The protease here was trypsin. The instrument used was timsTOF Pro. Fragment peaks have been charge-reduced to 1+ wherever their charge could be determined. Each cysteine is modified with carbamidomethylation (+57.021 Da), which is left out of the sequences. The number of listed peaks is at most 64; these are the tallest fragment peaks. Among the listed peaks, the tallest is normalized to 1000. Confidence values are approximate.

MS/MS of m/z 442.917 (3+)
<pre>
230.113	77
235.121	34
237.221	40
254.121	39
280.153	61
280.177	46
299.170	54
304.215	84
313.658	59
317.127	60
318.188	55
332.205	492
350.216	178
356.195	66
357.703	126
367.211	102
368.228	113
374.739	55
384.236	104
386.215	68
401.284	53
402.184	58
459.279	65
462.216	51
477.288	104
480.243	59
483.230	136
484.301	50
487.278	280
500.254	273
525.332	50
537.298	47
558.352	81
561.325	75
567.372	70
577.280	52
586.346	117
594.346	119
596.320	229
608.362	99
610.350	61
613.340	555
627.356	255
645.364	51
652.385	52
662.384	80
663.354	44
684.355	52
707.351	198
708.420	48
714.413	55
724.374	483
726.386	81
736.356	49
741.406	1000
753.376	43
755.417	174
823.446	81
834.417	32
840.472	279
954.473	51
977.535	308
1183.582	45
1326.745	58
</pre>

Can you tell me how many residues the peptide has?
Number of residues: 11.

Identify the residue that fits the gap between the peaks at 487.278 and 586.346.
With a residue mass of 99.068, valine (V) matches the gap of 99.068.

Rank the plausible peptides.
HVLHVQLNRPN
ID confidence: high, 99%
Other possibilities: -

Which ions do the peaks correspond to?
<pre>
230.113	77 y2
235.121	34 n/a
237.221	40 n/a
254.121	39 n/a
280.153	61 n/a
280.177	46 n/a
299.170	54 n/a
304.215	84 n/a
313.658	59 n/a
317.127	60 n/a
318.188	55 n/a
332.205	492 b3-H2O
350.216	178 b3
356.195	66 int QLN
357.703	126 b6++
367.211	102 n/a
368.228	113 n/a
374.739	55 n/a
384.236	104 int LNR
386.215	68 y3
401.284	53 n/a
402.184	58 n/a
459.279	65 n/a
462.216	51 n/a
477.288	104 n/a
480.243	59 n/a
483.230	136 y4-NH3
484.301	50 n/a
487.278	280 b4
500.254	273 y4
525.332	50 n/a
537.298	47 y9-NH3++
558.352	81 a5
561.325	75 n/a
567.372	70 n/a
577.280	52 n/a
586.346	117 b5
594.346	119 n/a
596.320	229 y5-NH3
608.362	99 n/a
610.350	61 n/a
613.340	555 y5
627.356	255 n/a
645.364	51 n/a
652.385	52 n/a
662.384	80 n/a
663.354	44 n/a
684.355	52 n/a
707.351	198 n/a
708.420	48 n/a
714.413	55 b6
724.374	483 y6-NH3
726.386	81 n/a
736.356	49 n/a
741.406	1000 y6
753.376	43 n/a
755.417	174 n/a
823.446	81 y7-NH3
834.417	32 n/a
840.472	279 y7
954.473	51 n/a
977.535	308 y8
1183.582	45 n/a
1326.745	58 precursor
</pre>